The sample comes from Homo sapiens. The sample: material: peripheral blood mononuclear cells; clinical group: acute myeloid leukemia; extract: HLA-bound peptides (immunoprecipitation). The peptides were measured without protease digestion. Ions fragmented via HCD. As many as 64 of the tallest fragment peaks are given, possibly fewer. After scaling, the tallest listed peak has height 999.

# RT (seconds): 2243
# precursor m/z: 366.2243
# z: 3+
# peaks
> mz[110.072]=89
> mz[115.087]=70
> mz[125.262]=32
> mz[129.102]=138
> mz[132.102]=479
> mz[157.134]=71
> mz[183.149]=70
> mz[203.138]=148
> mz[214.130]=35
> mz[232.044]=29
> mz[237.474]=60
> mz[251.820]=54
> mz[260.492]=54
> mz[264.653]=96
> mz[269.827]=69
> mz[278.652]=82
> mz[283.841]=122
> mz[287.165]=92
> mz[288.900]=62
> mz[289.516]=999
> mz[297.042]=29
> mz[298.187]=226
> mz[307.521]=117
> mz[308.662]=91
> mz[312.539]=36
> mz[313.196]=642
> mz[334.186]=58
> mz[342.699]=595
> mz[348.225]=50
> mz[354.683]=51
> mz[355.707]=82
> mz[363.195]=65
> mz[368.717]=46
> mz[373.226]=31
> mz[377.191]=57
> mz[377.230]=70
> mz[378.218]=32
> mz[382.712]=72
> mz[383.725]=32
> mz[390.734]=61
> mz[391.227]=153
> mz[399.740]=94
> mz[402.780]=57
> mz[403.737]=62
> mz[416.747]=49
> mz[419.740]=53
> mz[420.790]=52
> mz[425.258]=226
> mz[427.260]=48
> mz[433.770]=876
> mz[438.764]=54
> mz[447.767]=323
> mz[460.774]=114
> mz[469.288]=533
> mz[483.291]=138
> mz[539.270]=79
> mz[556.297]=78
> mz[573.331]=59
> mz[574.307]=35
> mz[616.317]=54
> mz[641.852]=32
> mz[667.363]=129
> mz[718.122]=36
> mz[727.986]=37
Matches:
  NRREKPLAL 0.99
Elemental formula: C47H85N17O13
Monoisotopic mass: 1095.6513 Da
Error: -0.2 ppm
Explained intensity: 28%
Organism: Homo sapiens
Measured neutral mass: 1095.651 Da
Assigned peaks: {"b5++": 342.699, "y1": 132.102, "b7++": 447.767, "b6++": 391.227, "y2": 203.138, "b8++": 483.291, "b5-NH3": 667.363, "b4++": 278.652, "b4-NH3": 539.270, "b4": 556.297, "b6-NH3++": 382.712, "b5-NH3++": 334.186, "b7-H2O++": 438.764, "b3++": 214.130}